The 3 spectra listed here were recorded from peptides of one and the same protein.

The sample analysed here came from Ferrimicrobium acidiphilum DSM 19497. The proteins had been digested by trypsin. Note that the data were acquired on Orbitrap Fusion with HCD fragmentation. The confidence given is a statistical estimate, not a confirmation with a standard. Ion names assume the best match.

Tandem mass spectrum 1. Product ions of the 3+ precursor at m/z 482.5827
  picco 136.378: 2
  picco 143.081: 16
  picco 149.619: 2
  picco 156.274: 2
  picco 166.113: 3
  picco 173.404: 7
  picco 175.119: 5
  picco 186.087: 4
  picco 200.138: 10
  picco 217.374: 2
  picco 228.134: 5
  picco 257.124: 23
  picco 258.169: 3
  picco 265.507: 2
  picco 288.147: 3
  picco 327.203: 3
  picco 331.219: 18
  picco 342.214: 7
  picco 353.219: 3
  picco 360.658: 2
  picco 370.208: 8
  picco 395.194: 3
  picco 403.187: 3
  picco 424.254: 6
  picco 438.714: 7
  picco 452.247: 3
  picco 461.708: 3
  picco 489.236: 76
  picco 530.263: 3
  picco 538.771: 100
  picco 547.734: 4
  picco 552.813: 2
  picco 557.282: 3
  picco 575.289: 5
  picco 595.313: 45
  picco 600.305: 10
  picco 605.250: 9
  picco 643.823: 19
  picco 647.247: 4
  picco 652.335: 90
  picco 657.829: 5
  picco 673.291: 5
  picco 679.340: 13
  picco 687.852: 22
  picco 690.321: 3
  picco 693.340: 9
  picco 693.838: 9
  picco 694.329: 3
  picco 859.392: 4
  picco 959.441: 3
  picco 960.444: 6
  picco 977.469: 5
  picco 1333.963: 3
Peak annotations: y_1 +R at 175.119, y_2 +R at 331.219, y_2++ at 166.113, y_4 +ED at 575.289, y_4++ at 288.147, y_5 +D at 690.321, y_6++ +V at 395.194, y_7++ +S at 438.714, y_8 +T at 977.469, y_8++ at 489.236, y_9++ +V at 538.771, y_10++ +L at 595.313, y_11++ +N at 652.335, y_12++ +A at 687.852, b_2 +AA at 143.081, b_3 +N at 257.124, b_4 +L at 370.208, y_4-H2O at 557.282, y_5-NH3 at 673.291, y_7-NH3 at 859.392, y_8-NH3 at 960.444, y_9-NH3++ at 530.263, y_11-NH3++ at 643.823, y_12-NH3++ at 679.340, b_5-NH3 at 452.247, a_4 at 342.214, internal AN at 186.087, internal NL-CO at 200.138, internal NL at 228.134, internal NLV at 327.203
Proposed sequence: AANLVTSVDEDRR (confidence 0.99)

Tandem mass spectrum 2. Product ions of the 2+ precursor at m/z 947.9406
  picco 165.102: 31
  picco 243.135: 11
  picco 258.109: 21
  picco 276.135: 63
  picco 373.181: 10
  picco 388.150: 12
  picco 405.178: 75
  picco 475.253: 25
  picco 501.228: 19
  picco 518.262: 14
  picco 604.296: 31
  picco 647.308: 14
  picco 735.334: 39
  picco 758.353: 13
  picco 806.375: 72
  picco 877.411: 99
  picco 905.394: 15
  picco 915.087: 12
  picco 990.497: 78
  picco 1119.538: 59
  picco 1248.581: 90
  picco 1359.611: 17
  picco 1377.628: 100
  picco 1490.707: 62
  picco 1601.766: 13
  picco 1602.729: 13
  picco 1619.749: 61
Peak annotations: y_5 at 475.253, y_6 +E at 604.296, y_7 +M at 735.334, y_8 +A at 806.375, y_9 +A at 877.411, y_10 +L at 990.497, y_11 +Q(deam) at 1119.538, y_12 +E at 1248.581, y_13 +E at 1377.628, y_14 +L at 1490.707, y_15 +E at 1619.749, b_2 +FQ at 276.135, b_3 +E at 405.178, b_4 +L at 518.262, b_5 +E at 647.308, b_7 +EQ(deam) at 905.394, y_13-H2O at 1359.611, b_3-NH3 at 388.150, internal EL at 243.135, internal QE at 258.109
Proposed sequence: FQELEEQ(deam)LAAMEAEGAK (confidence 0.99)

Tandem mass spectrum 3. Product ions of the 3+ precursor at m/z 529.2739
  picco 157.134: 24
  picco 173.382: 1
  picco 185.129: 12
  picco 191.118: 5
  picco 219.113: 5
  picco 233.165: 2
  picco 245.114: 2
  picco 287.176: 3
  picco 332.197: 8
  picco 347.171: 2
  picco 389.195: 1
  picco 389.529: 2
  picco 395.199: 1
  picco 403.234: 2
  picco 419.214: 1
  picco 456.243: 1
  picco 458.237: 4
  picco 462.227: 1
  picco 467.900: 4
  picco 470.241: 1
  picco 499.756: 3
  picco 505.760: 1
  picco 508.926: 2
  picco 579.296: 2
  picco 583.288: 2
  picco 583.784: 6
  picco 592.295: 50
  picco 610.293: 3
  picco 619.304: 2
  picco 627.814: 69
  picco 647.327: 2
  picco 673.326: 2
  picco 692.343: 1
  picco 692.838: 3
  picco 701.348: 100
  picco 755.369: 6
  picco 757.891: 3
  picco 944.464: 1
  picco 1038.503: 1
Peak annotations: y_2 +PE at 245.114, y_4 +GR at 458.237, y_7 +PAE at 755.369, y_8++ +R at 456.243, y_9++ +S at 499.756, y_11++ +QG at 592.295, y_12++ +A at 627.814, y_13++ +F at 701.348, y_13+++ at 467.900, y_14++ +L at 757.891, b_2 +AL at 185.129, b_3 +F at 332.197, b_4 +A at 403.234, y_10-NH3 at 1038.503, y_11-H2O++ at 583.288, y_11-NH3++ at 583.784, y_12-NH3++ at 619.304, y_13-H2O++ at 692.343, y_13-NH3++ at 692.838, a_2 at 157.134, internal FA-CO at 191.118, internal FA at 219.113, internal FAQ at 347.171
Proposed sequence: ALFAQGSRPAEGRPE (confidence 0.99)

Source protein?
DNA-directed RNA polymerase subunit beta' (rpoC, A0A0D8FX28).

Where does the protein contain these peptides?
AANLVTSVDEDRR (139-151), FQELEEQLAAMEAEGAK (181-197), ALFAQGSRPAEGRPE (1173-1187).

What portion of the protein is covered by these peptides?
45 of 1281 residues covered (4%).